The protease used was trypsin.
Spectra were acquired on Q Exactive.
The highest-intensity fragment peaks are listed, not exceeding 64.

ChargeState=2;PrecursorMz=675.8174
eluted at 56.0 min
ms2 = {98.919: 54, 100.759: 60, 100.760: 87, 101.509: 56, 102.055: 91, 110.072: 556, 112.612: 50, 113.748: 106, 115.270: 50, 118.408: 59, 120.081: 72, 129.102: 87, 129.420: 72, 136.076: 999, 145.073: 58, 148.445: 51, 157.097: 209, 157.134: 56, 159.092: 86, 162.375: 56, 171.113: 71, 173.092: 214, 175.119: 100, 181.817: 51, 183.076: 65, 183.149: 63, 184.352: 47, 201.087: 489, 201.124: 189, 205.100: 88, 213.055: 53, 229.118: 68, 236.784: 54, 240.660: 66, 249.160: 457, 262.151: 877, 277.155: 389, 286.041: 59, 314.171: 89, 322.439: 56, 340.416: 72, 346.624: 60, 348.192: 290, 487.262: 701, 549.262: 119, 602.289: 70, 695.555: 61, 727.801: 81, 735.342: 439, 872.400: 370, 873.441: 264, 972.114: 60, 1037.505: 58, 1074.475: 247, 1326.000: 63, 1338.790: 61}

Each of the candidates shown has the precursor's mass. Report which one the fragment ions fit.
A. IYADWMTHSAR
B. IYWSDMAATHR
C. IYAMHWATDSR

C, i.e. IYAMHWATDSR.

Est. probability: 0.99
Annotation: 110.072 -> Imm-H, 136.076 -> Imm-Y, 159.092 -> Imm-W, 173.092 -> int. AT, 175.119 -> y1, 249.160 -> a2, 262.151 -> y2, 277.155 -> b2, 348.192 -> b3, 549.262 -> y5, 735.342 -> y6, 872.400 -> y7, 1074.475 -> y9